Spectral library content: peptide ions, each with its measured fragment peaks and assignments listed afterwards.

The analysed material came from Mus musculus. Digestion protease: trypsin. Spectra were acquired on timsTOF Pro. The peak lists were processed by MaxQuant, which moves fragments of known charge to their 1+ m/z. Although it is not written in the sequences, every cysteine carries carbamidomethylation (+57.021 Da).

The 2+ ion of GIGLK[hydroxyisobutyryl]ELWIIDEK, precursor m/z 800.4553
276.151 = 21 <y2>
313.225 = 47 <a4>
341.223 = 15 <b4>
385.242 = 27 <internal GLK[hydroxyisobutyryl]>
391.180 = 72 <y3>
453.312 = 18
457.267 = 15 <internal LK[hydroxyisobutyryl]E>
504.267 = 87 <y4>
514.291 = 34 <internal GLK[hydroxyisobutyryl]E>
527.358 = 21 <a5>
528.280 = 10 <internal WIID>
555.351 = 50 <b5>
577.271 = 11
583.352 = 16
600.549 = 10
602.506 = 14
617.348 = 119 <y5>
627.367 = 64
642.310 = 11
656.393 = 20
666.381 = 48 <b6-H2O>
684.394 = 35 <b6>
686.885 = 34 <y10²⁺>
687.396 = 27
687.908 = 12
706.356 = 10
743.603 = 13
757.431 = 22
769.415 = 15
769.485 = 25 <a7>
772.674 = 12
779.466 = 31 <b7-H2O>
791.448 = 68 <prec-H2O²⁺>
797.476 = 69 <b7>
803.428 = 206 <y6>
813.452 = 11
816.849 = 12
865.440 = 15
867.752 = 10
871.473 = 10
896.922 = 13
902.464 = 12
907.455 = 11
916.514 = 207 <y7>
922.983 = 11
926.532 = 40
934.272 = 11
951.501 = 12
955.319 = 10
958.204 = 11
969.893 = 16
983.562 = 72 <b8>
1009.080 = 11
1028.027 = 11
1039.634 = 11
1045.559 = 283 <y8>
1065.524 = 15
1076.318 = 11
1080.863 = 14
1092.550 = 18
1092.710 = 14
1096.649 = 43 <b9>
1150.961 = 10
1168.998 = 11
1201.493 = 11
1208.885 = 12
1209.736 = 21 <b10>
1229.044 = 12
1241.670 = 15 <y9-H2O>
1259.695 = 170 <y9>
1305.669 = 11
1411.792 = 26 <y11-H2O>
1423.811 = 10
1429.798 = 164 <y11>
1429.808 = 19
1455.781 = 10
1543.868 = 17
1570.898 = 14
1583.886 = 28
1599.900 = 1000 <prec>
Match confidence: very likely, 90%

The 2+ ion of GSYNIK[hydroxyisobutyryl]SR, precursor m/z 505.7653
213.162 = 12
214.166 = 14
223.107 = 27 <internal SY-CO>
251.103 = 40 <internal SY>
262.093 = 12
262.149 = 135 <y2>
278.113 = 33 <internal YN>
278.489 = 11
280.124 = 17 <a3>
281.145 = 10
290.113 = 35 <b3-H2O>
344.182 = 14
348.132 = 15
354.176 = 20
365.150 = 28
370.173 = 15
377.145 = 30
387.128 = 31
391.190 = 21
401.206 = 22
404.153 = 29 <b4-H2O>
405.140 = 76 <b4-NH3>
422.164 = 84 <b4>
423.189 = 32
441.246 = 33
458.272 = 44 <y3-H2O>
476.281 = 935 <y3>
486.263 = 49
488.250 = 103
490.231 = 50
496.760 = 119 <prec-H2O²⁺>
497.259 = 213
518.221 = 109 <b5-NH3>
535.249 = 147 <b5>
571.782 = 13
577.258 = 11
588.305 = 11
589.365 = 549 <y4>
599.349 = 29
600.352 = 31
616.293 = 13
618.377 = 14
637.322 = 102
654.284 = 17
670.367 = 24
674.319 = 28
686.383 = 81 <y5-NH3>
703.406 = 1000 <y5>
709.360 = 18
714.380 = 143
724.403 = 22
732.342 = 16
732.359 = 21 <b6-NH3>
736.382 = 93
749.380 = 96 <b6>
777.392 = 65
782.373 = 33
800.382 = 467
802.434 = 13
830.424 = 31
831.445 = 43
836.400 = 19
849.444 = 106 <y6-NH3>
849.455 = 75
866.469 = 648 <y6>
869.474 = 17
877.434 = 36
885.450 = 11
913.466 = 203
1011.535 = 460
Match confidence: very likely, 90%